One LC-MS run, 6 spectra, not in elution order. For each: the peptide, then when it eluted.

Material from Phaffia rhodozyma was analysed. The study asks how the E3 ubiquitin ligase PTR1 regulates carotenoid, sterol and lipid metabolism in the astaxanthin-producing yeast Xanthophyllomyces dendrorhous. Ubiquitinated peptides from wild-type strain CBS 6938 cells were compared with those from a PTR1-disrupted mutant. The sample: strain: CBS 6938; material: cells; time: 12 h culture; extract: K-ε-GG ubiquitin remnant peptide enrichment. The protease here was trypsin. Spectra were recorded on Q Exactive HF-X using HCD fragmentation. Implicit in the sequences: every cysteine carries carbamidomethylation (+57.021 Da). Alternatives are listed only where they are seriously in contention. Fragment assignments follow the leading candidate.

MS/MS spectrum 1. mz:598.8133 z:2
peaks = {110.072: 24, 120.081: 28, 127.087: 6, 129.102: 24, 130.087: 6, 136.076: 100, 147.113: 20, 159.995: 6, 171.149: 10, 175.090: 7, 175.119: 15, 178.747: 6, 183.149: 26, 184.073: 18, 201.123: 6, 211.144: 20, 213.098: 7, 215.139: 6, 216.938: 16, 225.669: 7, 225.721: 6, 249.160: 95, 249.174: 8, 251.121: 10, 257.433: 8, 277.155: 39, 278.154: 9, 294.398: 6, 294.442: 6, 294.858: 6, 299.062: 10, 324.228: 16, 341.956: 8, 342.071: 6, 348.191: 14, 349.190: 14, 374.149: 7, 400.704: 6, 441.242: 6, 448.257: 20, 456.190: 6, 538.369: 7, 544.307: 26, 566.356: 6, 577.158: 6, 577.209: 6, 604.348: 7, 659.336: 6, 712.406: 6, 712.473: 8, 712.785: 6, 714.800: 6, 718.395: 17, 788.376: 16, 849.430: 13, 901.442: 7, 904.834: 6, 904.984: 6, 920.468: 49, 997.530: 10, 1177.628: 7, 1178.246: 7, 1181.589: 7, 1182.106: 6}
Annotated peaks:
ion	m/z
y(1)-H2O	129.10
y(1)-NH3	130.09
immonium Y	136.08
y(1)	147.11
a(2)	249.16
b(2)	277.16
y(2)	278.15
b(3)	348.19
y(3)	349.19
internal AMNG	374.15
y(4)	448.26
y(6)	604.35
y(7)	718.40
y(8)	849.43
y(9)	920.47
Top hit: YLAMNGVVAMK 0.99
RT: 69.8 min

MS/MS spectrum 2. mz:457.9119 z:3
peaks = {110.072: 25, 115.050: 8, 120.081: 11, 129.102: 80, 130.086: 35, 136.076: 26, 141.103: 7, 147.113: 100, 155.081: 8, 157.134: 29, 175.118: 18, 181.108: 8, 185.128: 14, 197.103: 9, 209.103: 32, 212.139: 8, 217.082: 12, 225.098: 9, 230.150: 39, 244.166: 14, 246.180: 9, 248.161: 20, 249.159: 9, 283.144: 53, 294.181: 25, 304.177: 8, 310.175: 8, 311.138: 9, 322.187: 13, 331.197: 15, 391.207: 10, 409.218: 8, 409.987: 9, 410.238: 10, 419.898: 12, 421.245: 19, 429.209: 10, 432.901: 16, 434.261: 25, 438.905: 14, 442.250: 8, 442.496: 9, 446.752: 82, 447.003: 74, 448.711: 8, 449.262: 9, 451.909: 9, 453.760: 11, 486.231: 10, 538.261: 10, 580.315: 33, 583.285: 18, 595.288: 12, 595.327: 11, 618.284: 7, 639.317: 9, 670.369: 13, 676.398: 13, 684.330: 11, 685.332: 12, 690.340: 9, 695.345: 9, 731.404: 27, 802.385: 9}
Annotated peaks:
ion	m/z
immonium H	110.07
y(1)-H2O	129.10
y(1)-NH3	130.09
y(1)	147.11
a(2)	181.11
b(2)	209.10
y(2)-H2O	230.15
y(2)	248.16
b(3)-H2O	304.18
b(3)	322.19
b(4)-H2O	391.21
b(4)	409.22
y(4)	434.26
precursor-H2O³⁺	451.91
b(5)	538.26
b(6)	595.29
y(5)	676.40
Top hit: HAISEGTK(gg)SVTK 0.99
RT: 9.6 min

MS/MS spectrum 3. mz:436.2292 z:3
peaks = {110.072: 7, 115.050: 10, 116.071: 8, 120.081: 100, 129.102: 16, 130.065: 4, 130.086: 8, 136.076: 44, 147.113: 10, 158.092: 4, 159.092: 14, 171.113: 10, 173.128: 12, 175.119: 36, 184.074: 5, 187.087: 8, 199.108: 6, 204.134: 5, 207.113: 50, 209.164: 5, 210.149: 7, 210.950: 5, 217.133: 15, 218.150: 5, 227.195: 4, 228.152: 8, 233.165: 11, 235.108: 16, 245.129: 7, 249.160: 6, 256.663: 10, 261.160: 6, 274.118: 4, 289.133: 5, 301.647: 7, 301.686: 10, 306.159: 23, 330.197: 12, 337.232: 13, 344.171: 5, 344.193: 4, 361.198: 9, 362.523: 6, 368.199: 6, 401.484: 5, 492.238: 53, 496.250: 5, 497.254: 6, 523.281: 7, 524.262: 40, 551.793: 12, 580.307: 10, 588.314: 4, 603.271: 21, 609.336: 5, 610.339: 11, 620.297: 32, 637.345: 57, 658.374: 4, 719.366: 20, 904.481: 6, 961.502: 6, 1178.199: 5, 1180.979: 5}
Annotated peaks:
ion	m/z
immonium F	120.08
y(1)-NH3	158.09
immonium W	159.09
internal PT-CO	171.11
y(1)	175.12
internal PT	199.11
a(2)	217.13
b(2)	245.13
y(2)-NH3	289.13
y(2)	306.16
b(5)²⁺	344.19
y(3)	492.24
y(8)²⁺	580.31
b(4)	588.31
y(4)-NH3	603.27
y(4)	620.30
y(5)	719.37
y(6)	961.50
Top hit: FPTK(gg)VQWMR 0.99
RT: 63.7 min

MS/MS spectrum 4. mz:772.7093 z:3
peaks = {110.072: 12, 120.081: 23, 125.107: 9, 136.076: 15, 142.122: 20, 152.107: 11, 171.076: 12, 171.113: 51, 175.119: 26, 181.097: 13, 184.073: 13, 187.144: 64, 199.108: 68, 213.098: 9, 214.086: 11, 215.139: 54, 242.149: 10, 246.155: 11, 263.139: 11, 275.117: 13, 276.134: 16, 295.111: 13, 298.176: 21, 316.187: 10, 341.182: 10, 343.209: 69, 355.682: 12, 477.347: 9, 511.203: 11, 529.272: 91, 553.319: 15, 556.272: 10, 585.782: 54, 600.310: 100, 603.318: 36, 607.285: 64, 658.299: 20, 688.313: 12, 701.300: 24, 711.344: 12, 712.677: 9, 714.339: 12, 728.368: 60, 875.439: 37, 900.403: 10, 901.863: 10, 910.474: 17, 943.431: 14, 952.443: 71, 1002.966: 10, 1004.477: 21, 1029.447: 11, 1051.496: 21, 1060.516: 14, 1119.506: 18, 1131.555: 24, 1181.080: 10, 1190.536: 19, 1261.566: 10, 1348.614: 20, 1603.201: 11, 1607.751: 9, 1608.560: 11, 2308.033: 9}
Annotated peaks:
ion	m/z
immonium F	120.08
internal TP-CO	171.11
y(1)	175.12
internal TP-H2O	181.10
a(2)	187.14
internal TP	199.11
b(2)	215.14
y(2)	246.16
internal FQ	276.13
y(3)	343.21
y(7)-H2O²⁺	355.68
y(5)	529.27
internal PSEK(gg)	556.27
y(6)	600.31
y(7)-NH3	711.34
internal PSEK(gg)SA	714.34
y(7)	728.37
y(8)	875.44
y(17)-H2O²⁺	943.43
y(17)²⁺	952.44
y(18)²⁺	1002.97
y(9)	1004.48
y(19)²⁺	1051.50
y(10)	1119.51
y(11)	1190.54
y(13)	1348.61
Top hit: LTPTPSEK(gg)SAADEFQAGEPAR 0.99
RT: 54.5 min

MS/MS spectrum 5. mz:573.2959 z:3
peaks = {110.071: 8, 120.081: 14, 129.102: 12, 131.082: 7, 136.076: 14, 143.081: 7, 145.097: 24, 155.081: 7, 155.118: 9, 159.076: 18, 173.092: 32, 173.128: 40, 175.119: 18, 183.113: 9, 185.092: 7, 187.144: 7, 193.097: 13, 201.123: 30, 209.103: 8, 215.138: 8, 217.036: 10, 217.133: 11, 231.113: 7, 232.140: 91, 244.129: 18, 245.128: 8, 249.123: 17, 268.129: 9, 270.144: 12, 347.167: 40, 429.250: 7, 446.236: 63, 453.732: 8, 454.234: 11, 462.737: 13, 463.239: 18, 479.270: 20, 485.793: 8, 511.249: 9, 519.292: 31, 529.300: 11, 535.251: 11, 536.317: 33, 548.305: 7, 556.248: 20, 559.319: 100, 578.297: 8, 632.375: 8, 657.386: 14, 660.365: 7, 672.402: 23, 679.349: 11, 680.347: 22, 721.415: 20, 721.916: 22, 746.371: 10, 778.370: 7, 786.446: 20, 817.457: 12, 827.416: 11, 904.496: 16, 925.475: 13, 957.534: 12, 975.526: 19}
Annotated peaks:
ion	m/z
internal SA-CO	131.08
internal AT-CO	145.10
internal AT-H2O	155.08
internal SA	159.08
internal AT	173.09
a(2)	173.13
y(1)	175.12
b(2)-H2O	183.11
b(2)	201.12
y(2)	232.14
b(3)-H2O	270.14
y(3)	347.17
y(4)	446.24
y(5)	559.32
y(6)	672.40
y(11)²⁺	680.35
y(7)	786.45
Top hit: LSSATDDK(gg)NILVDGR 0.99
RT: 48.7 min

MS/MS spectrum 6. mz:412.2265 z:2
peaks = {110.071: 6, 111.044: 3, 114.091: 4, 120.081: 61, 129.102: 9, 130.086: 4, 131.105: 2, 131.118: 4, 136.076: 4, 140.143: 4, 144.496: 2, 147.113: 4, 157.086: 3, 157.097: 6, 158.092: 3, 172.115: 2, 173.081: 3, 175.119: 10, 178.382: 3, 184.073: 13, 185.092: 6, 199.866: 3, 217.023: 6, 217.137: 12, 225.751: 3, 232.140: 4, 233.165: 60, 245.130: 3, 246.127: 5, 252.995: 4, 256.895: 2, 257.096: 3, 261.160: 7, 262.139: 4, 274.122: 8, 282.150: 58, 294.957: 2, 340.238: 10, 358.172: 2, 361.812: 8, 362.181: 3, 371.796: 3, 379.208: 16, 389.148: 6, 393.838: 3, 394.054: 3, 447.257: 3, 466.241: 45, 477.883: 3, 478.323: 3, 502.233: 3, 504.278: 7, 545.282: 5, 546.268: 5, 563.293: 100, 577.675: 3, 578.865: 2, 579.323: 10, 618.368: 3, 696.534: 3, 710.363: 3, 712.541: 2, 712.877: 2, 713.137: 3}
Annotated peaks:
ion	m/z
immonium F	120.08
internal PS-CO	157.10
y(1)-NH3	158.09
y(1)	175.12
internal PS	185.09
y(2)	232.14
a(2)	233.17
internal FP	245.13
b(2)	261.16
y(5)²⁺	282.15
y(3)-NH3	362.18
y(3)	379.21
y(4)	466.24
y(5)-H2O	545.28
y(5)-NH3	546.27
y(5)	563.29
y(6)	710.36
Top hit: LFPSFGR 0.99
RT: 68.0 min